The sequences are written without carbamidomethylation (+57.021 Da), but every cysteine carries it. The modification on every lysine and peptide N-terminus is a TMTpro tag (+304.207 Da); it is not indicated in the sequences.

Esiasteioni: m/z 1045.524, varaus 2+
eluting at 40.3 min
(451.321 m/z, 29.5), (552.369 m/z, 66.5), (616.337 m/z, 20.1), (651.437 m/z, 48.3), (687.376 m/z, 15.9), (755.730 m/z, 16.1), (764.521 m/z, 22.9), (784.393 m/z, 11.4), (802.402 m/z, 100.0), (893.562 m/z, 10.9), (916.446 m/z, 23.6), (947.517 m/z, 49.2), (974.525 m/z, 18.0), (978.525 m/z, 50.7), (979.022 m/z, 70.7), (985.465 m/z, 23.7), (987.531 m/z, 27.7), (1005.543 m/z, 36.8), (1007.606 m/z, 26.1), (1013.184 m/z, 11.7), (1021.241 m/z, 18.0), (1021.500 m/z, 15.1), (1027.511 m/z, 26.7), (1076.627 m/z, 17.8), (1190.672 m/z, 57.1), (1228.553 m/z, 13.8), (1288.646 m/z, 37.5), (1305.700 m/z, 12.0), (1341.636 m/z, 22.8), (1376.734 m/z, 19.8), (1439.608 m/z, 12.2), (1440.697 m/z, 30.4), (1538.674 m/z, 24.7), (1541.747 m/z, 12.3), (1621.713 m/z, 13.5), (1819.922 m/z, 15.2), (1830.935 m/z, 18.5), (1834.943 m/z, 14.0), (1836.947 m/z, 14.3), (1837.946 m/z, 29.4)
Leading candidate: SSHADNS[+79.9663]NEIVTK
Est. probability: 0.99
Runners-up: none close
Elemental formula: C72[13C]14H143N20[15N]4O33P | Calculated monoisotopic mass: 2089.0338 Da | Matched intensity: 61% | Cleavages seen: 10 of 12 | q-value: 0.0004 | Organism: Plasmodium falciparum
Matched peaks:
m/z 451.321: y1
m/z 552.369: y2
m/z 651.437: y3
m/z 764.521: y4
m/z 893.562: y5
m/z 1007.606: y6
m/z 1288.646: y8
m/z 616.337: b3
m/z 687.376: b4
m/z 802.402: b5
m/z 916.446: b6
m/z 1439.608: b10
m/z 1538.674: b11
m/z 1076.627: y7-H3PO4
m/z 1190.672: y8-H3PO4
m/z 1305.700: y9-H3PO4
m/z 1376.734: y10-H3PO4
m/z 784.393: b5-H2O
m/z 985.465: b7-H3PO4
m/z 1228.553: b9-H3PO4
m/z 1341.636: b10-H3PO4
m/z 1440.697: b11-H3PO4
m/z 1541.747: b12-H3PO4
m/z 1621.713: b12-H2O

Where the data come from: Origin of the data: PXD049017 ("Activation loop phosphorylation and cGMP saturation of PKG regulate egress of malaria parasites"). Sample origin: Plasmodium falciparum 3D7. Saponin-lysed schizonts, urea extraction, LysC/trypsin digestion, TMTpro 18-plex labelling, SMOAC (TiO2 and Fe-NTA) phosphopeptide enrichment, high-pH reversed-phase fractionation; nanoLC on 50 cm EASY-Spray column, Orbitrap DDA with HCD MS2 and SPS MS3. Sample details: strain: 3D7; material: schizonts; treatment: compound 2 for 2 h then washout for 15 min; extract: phosphopeptides (SMOAC TiO2 and Fe-NTA), high pH reversed-phase fraction; tmt mix: PKG-GFP control, pkg T695A and pkg T695E lines (rapamycin treated), 3 biological x 2 technical replicates; fraction: 4. Cleaved with trypsin. Instrument: Orbitrap Eclipse (fragmentation by CID).